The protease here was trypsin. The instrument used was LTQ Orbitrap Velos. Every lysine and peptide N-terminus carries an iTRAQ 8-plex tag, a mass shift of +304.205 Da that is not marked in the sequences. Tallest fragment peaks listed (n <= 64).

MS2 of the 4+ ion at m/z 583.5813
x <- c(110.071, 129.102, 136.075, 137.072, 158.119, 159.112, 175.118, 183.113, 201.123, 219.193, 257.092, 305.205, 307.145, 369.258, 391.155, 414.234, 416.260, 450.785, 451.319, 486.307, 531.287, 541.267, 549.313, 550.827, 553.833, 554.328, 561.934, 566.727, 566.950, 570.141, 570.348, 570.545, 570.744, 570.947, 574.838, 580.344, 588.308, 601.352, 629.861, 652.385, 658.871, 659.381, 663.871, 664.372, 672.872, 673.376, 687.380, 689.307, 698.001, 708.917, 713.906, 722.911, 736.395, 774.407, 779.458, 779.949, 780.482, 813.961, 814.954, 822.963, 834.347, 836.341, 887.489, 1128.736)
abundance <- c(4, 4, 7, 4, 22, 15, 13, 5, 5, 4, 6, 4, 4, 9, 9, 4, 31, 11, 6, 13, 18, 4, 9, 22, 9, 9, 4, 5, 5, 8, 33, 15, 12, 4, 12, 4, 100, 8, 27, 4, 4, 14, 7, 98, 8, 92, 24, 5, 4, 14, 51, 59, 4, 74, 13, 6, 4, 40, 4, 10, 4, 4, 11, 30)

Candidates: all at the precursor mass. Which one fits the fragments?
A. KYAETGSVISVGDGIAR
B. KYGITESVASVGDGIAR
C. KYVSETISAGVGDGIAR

Option A.

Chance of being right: 99%
Ions assigned: imm. Y at 136.075; y1 at 175.118; IS-18 internal at 183.113; IS internal at 201.123; b1^2 at 369.258; y4 at 416.260; b2^2 at 450.785; b3^2 at 486.307; y5 at 531.287; b4^2 at 550.827; y6 at 588.308; b5^2 at 601.352; b6^2 at 629.861; b7-18^2 at 664.372; b7^2 at 673.376; y7 at 687.380; b8-18^2 at 713.906; b8^2 at 722.911; y8 at 774.407; b9^2 at 779.458; b10-18^2 at 813.961; b10^2 at 822.963; y9 at 887.489